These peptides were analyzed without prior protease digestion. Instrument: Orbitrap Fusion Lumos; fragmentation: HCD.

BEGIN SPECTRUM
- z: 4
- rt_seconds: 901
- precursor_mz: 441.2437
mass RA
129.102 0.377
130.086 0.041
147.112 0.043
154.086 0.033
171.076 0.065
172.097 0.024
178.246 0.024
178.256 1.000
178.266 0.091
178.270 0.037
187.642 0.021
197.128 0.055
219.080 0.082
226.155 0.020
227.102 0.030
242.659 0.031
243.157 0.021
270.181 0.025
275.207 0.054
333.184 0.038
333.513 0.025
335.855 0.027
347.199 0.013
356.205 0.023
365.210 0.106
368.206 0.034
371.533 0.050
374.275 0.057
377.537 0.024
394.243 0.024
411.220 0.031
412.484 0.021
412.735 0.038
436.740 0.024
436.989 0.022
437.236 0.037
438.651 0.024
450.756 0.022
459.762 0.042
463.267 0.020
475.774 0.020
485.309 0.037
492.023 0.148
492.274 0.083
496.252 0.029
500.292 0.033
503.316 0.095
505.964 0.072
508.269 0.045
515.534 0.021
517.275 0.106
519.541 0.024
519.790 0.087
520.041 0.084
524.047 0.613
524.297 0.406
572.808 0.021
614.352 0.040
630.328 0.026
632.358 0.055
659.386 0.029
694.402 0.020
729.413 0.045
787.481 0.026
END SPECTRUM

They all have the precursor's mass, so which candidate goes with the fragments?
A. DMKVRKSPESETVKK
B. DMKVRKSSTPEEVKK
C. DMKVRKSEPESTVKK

It's B: DMKVRKSSTPEEVKK.

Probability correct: 99%
Peak annotations: 129.102 (y1-18), 130.086 (y1-17), 147.112 (y1), 187.642 (y3^2+), 219.080 (a2), 243.157 (y4-18^2+), 275.207 (y2), 356.205 (y6-18^2+), 365.210 (y6^2+), 374.275 (y3), 377.537 (b10^3+), 412.484 (y14^4+), 412.735 (y14^4+ isotope), 436.740 (prec-18^4+), 436.989 (prec-17^4+), 437.236 (prec-17^4+ isotope), 463.267 (y12^3+), 485.309 (y4-18), 503.316 (y4), 505.964 (y13^3+), 508.269 (b9-18^2+), 517.275 (b9^2+), 614.352 (y5-18), 632.358 (y5), 694.402 (y12^2+), 729.413 (y6)